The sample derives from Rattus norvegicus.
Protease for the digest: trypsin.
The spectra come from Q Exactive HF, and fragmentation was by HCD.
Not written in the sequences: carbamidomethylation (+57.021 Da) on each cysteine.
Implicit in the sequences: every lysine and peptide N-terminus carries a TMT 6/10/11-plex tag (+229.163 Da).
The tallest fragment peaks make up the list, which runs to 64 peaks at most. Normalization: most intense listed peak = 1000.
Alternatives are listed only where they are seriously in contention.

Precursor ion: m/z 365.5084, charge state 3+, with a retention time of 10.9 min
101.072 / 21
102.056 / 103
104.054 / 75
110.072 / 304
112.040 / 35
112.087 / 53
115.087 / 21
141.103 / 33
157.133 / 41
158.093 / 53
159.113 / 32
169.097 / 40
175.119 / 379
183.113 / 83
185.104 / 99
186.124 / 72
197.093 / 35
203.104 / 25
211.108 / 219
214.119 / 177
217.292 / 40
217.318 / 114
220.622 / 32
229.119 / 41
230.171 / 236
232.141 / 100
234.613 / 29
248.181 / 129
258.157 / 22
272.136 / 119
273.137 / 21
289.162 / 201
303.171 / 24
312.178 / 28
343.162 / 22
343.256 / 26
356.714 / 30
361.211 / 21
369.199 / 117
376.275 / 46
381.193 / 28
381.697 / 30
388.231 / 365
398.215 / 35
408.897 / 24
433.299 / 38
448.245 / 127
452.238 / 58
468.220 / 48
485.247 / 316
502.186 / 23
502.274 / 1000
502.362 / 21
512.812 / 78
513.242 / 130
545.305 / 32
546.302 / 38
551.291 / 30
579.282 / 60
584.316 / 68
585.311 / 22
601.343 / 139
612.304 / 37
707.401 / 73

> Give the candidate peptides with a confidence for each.
#1 MSMM[Oxidation]GHR (0.95)

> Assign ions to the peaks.
m/z 104.054: imm. M
m/z 110.072: imm. H
m/z 112.087: imm. R-NH3
m/z 158.093: y1-NH3
m/z 175.119: y1
m/z 185.104: y3^2
m/z 230.171: intact tag
m/z 312.178: y2
m/z 361.211: b1
m/z 369.199: y3
m/z 448.245: b2
m/z 452.238: y4-CH4SO
m/z 551.291: a3
m/z 579.282: b3

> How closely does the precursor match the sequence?
The calculated m/z is 365.5084, so the error is 0.0 ppm.

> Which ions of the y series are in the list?
y1, y2 and y3.

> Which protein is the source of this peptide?
DNA-directed RNA polymerase subunit (Polr2a, D4A5A6), residues 467 to 473; it is shared, with other genes numbering 1.

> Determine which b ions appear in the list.
b1, b2 and b3.